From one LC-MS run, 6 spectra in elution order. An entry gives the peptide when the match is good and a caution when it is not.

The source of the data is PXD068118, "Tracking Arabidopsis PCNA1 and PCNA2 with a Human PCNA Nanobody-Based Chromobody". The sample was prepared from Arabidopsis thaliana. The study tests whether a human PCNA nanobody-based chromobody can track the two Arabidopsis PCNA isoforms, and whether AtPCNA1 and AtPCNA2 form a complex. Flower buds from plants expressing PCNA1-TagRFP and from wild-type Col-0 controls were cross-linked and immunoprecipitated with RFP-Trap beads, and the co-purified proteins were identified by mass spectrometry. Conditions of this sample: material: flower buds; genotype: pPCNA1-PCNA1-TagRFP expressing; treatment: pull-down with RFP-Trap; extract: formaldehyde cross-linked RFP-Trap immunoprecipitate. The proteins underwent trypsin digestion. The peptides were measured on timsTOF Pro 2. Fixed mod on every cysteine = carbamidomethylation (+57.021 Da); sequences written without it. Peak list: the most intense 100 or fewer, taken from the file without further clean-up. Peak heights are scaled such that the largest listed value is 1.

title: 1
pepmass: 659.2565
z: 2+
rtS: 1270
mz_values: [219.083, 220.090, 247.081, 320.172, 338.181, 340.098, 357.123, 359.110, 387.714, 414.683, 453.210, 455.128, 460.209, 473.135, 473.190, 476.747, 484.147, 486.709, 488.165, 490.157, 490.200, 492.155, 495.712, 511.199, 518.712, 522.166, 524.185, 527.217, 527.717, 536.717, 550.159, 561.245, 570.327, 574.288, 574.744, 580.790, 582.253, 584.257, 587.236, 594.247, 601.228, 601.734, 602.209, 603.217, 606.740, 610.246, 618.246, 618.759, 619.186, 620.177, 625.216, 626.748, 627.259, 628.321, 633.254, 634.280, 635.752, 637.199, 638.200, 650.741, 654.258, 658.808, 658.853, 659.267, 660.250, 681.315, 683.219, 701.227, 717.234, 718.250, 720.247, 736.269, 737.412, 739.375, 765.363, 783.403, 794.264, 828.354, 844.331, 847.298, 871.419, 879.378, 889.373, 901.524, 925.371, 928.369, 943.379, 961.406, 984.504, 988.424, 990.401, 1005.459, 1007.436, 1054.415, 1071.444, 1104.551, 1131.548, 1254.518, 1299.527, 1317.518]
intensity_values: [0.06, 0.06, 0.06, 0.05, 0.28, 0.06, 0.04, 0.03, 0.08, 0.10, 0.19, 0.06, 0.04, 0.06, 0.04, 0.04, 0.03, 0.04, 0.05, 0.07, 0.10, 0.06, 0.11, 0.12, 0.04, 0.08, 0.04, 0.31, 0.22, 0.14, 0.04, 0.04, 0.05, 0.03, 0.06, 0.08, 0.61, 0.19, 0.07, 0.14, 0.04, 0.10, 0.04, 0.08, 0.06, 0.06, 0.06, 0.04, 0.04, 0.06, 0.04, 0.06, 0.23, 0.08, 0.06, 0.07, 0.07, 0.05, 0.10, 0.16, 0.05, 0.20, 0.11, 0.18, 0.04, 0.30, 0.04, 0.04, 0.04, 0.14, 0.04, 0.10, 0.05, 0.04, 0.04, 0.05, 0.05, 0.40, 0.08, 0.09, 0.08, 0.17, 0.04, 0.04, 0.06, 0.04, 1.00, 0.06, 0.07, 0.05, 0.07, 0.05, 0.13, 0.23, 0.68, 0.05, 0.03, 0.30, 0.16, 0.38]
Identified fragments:
| m/z | ion |
|---|---|
| 338.181 | y2 |
| 453.210 | y3 |
| 582.253 | y4 |
| 681.315 | y5 |
| 828.354 | y6 |
| 414.683 | y6^2+ |
| 943.379 | y7 |
| 1071.444 | y8 |
| 601.734 | y9^2+ |
| 490.157 | b4 |
| 637.199 | b5 |
| 736.269 | b6 |
| 320.172 | y2-18 |
| 879.378 | y7-64 |
| 925.371 | y7-18 |
| 1007.436 | y8-64 |
| 1054.415 | y8-17 |
| 527.217 | y8-18^2+ |
| 357.123 | b3-18 |
| 473.135 | b4-17 |
| 619.186 | b5-18 |
| 620.177 | b5-17 |
| 718.250 | b6-18 |
| 847.298 | b7-18 |
| 219.083 | a2 |
| 627.259 | prec-64^2+ |
| 650.741 | prec-17^2+ |
| 490.200 | int(QDM[Oxidation]V) |
| 522.166 | int(MQDM[Oxidation]) |
| 527.717 | y8-18^2+ isotope |
Possible peptides:
- N[Deamidated]MQDM[Oxidation]VEDYR (99%)
Elemental formula: C52H80N14O22S2 | Precursor mass error: -2.2 ppm | Protein match: Keratin, type II cytoskeletal 1 (KRT1, P04264) | Species: Homo sapiens

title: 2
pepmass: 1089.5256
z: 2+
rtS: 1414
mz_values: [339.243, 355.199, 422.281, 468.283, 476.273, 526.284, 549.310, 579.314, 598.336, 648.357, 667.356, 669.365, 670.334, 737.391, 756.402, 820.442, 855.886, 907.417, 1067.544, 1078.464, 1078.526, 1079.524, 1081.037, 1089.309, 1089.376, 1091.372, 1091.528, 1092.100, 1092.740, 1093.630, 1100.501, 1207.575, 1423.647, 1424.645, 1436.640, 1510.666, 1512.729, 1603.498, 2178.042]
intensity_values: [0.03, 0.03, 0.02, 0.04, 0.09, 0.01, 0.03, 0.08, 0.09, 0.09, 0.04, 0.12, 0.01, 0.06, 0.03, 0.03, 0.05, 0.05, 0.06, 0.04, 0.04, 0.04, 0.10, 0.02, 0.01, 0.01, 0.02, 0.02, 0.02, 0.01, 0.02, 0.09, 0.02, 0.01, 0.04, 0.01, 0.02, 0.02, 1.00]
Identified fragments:
| m/z | ion |
|---|---|
| 476.273 | y4 |
| 648.357 | y6 |
| 820.442 | y8 |
| 1078.526 | y11 |
| 1207.575 | y12 |
| 1423.647 | y14 |
| 1510.666 | y15 |
| 855.886 | y17^2+ |
| 468.283 | b5 |
| 1100.501 | b11 |
| 579.314 | b6-18 |
| 737.391 | b8-18 |
| 2178.042 | prec |
| 526.284 | int(PVVTE) |
| 1079.524 | y11 isotope |
| 1424.645 | y14 isotope |
Possible peptides:
- APVVTEASSEESGNTATAESIK (90%)
Elemental formula: C89H148N24O39 | Precursor mass error: +1.4 ppm

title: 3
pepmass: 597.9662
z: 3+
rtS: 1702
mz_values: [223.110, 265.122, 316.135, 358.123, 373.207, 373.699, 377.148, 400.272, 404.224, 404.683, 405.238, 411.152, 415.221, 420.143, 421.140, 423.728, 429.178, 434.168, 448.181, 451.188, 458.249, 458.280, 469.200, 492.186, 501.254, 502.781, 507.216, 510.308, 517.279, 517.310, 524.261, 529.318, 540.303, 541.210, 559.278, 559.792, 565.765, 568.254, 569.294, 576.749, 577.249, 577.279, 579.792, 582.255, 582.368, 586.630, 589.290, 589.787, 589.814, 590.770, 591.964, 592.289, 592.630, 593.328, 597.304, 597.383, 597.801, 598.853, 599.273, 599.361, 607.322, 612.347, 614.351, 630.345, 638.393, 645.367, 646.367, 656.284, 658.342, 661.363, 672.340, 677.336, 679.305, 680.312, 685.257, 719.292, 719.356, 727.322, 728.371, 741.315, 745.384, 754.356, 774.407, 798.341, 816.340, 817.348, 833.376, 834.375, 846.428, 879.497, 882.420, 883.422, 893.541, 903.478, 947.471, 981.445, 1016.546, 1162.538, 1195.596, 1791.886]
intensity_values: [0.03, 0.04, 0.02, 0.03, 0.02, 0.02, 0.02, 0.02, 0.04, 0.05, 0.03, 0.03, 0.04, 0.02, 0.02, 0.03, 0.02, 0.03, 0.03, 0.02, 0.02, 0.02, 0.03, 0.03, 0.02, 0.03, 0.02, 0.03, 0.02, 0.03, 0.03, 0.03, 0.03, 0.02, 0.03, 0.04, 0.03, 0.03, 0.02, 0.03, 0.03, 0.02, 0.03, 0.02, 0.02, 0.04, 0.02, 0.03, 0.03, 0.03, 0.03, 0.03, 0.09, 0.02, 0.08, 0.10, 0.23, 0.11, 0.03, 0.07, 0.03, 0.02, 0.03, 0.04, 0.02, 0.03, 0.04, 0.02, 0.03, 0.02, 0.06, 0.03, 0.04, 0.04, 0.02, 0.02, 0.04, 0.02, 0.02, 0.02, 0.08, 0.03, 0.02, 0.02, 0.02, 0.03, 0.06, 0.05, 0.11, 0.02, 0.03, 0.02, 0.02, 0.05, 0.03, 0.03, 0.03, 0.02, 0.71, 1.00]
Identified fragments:
| m/z | ion |
|---|---|
| 400.272 | y3 |
| 529.318 | y4 |
| 630.345 | y5 |
| 745.384 | y6 |
| 846.428 | y7 |
| 423.728 | y7^2+ |
| 1016.546 | y9 |
| 728.371 | y13^2+ |
| 451.188 | b4 |
| 679.305 | b6 |
| 833.376 | b8 |
| 524.261 | b10^2+ |
| 1162.538 | b11 |
| 612.347 | y5-18 |
| 719.356 | y13-18^2+ |
| 434.168 | b4-17 |
| 816.340 | b8-17 |
| 591.964 | prec-18^3+ |
| 592.289 | prec-17^3+ |
| 1791.886 | prec |
| 834.375 | b8 isotope |
Possible peptides:
- KGENDLPGLTDTEKPR with a sodium ion in place of a proton (+21.982 Da); the site is not settled (90%)

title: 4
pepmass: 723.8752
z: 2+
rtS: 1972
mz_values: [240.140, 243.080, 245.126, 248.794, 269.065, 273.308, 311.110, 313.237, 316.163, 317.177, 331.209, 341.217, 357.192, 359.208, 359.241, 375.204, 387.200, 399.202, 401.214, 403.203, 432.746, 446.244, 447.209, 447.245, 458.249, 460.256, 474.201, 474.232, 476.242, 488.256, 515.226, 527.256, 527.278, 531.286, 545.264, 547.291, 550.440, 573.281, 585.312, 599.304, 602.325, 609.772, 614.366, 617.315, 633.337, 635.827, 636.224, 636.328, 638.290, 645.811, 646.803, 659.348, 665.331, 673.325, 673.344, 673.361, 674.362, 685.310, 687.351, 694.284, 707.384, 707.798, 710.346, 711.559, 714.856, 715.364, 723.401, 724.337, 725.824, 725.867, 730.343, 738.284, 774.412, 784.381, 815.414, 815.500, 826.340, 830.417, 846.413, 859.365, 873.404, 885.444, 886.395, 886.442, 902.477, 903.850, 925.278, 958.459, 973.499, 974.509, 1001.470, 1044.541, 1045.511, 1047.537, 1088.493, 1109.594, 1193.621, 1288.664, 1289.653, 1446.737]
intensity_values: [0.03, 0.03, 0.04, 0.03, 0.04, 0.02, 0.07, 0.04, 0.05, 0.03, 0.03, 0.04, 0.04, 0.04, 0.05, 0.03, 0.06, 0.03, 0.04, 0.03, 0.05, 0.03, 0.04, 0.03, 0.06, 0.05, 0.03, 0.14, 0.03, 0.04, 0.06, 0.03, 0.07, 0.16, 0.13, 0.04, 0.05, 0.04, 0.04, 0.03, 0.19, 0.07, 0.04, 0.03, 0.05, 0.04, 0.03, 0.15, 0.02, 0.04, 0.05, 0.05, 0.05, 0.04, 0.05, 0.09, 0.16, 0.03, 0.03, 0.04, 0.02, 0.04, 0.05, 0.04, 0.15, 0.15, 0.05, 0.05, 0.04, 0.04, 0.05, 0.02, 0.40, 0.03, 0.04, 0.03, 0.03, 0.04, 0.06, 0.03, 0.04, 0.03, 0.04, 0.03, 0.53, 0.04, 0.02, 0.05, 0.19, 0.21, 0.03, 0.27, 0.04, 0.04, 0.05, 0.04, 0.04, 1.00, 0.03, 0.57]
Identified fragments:
| m/z | ion |
|---|---|
| 359.241 | y3 |
| 531.286 | y5 |
| 602.325 | y6 |
| 673.361 | y7 |
| 774.412 | y8 |
| 902.477 | y9 |
| 973.499 | y10 |
| 1044.541 | y11 |
| 1288.664 | y13 |
| 403.203 | b4 |
| 474.232 | b5 |
| 545.264 | b6 |
| 673.325 | b7 |
| 1088.493 | b12 |
| 885.444 | y9-17 |
| 635.827 | y13-18^2+ |
| 636.328 | y13-17^2+ |
| 527.256 | b6-18 |
| 375.204 | a4 |
| 714.856 | prec-18^2+ |
| 1446.737 | prec |
| 245.126 | int(PF) |
| 316.163 | int(PFA) |
| 387.200 | int(PFAA) |
| 715.364 | prec-18^2+ isotope |
| 974.509 | y10 isotope |
Possible peptides:
- GTPFAAQTAAGN[Deamidated]AIR (98%)
Elemental formula: C62H99N19O21 | Precursor mass error: +6.6 ppm | Protein match: Small ribosomal subunit protein uS11c (rps11, P56802) | Species: Arabidopsis thaliana

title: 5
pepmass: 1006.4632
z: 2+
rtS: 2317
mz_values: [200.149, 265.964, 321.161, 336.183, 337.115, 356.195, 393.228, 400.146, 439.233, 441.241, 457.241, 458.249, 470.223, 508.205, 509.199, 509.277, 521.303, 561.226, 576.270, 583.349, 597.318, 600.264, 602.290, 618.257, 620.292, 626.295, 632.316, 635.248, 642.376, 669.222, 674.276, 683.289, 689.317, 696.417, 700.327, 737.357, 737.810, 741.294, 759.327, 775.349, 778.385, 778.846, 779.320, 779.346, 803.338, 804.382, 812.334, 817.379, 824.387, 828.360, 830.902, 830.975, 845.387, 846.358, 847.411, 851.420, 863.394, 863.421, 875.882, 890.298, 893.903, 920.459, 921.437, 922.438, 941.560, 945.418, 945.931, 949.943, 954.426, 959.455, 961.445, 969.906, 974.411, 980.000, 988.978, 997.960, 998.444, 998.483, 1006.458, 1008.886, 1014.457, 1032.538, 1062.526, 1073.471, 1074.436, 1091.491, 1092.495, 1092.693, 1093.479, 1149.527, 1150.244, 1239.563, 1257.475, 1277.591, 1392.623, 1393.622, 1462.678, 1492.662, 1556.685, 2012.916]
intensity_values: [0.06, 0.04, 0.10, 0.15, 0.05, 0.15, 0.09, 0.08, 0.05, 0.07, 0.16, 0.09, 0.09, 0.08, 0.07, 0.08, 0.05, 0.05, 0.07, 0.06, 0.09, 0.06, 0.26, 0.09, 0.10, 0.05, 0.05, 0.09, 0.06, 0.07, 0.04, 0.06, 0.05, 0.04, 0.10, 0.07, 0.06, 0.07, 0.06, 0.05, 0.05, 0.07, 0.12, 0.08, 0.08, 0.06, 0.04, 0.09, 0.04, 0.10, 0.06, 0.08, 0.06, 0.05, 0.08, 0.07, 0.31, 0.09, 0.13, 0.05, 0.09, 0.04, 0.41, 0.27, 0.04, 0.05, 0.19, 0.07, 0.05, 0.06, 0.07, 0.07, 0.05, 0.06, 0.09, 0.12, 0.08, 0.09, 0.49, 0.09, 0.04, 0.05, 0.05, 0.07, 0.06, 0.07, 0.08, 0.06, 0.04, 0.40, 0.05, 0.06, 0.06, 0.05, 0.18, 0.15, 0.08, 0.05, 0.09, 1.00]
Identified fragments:
| m/z | ion |
|---|---|
| 393.228 | y3 |
| 737.357 | y6 |
| 824.387 | y7 |
| 921.437 | y8 |
| 1149.527 | y10 |
| 1277.591 | y12 |
| 1392.623 | y13 |
| 356.195 | b3 |
| 457.241 | b4 |
| 620.292 | b5 |
| 863.394 | b8 |
| 1091.491 | b10 |
| 632.316 | y5-18 |
| 439.233 | b4-18 |
| 602.290 | b5-18 |
| 845.387 | b8-18 |
| 846.358 | b8-17 |
| 1073.471 | b10-18 |
| 1074.436 | b10-17 |
| 997.960 | prec-17^2+ |
| 1006.458 | prec^2+ |
| 508.205 | int(QTYN[Deamidated]) |
| 600.264 | int(PSSEQA) |
| 458.249 | b4 isotope |
| 922.438 | y8 isotope |
| 1092.495 | b10 isotope |
| 1393.622 | y13 isotope |
Possible peptides:
- NLQTYN[Deamidated]GAPMPSSEQAFR (99%)
Elemental formula: C86H130N24O30S | Precursor mass error: +0.6 ppm

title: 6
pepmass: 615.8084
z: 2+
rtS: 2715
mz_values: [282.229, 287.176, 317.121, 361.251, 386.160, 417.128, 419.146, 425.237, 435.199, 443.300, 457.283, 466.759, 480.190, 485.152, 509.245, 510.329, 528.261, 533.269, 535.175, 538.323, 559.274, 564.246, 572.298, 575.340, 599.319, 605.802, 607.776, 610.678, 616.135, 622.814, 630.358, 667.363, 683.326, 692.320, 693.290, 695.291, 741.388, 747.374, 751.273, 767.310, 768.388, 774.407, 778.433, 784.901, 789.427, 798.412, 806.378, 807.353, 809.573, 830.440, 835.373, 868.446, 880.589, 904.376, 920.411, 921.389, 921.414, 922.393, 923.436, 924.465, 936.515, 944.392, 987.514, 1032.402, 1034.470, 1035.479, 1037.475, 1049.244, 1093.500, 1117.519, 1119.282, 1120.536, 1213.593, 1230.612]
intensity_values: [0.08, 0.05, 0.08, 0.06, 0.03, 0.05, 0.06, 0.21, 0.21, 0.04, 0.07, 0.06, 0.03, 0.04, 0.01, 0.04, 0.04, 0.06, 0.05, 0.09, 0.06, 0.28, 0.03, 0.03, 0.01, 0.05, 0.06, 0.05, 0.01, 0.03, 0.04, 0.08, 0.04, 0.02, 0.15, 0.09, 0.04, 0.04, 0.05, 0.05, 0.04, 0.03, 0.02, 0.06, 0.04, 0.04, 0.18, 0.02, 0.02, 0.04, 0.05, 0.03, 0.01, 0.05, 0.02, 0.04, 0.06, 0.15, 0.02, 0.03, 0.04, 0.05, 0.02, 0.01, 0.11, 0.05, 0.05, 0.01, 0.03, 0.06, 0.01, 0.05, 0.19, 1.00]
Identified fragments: -
Possible peptides: no confident match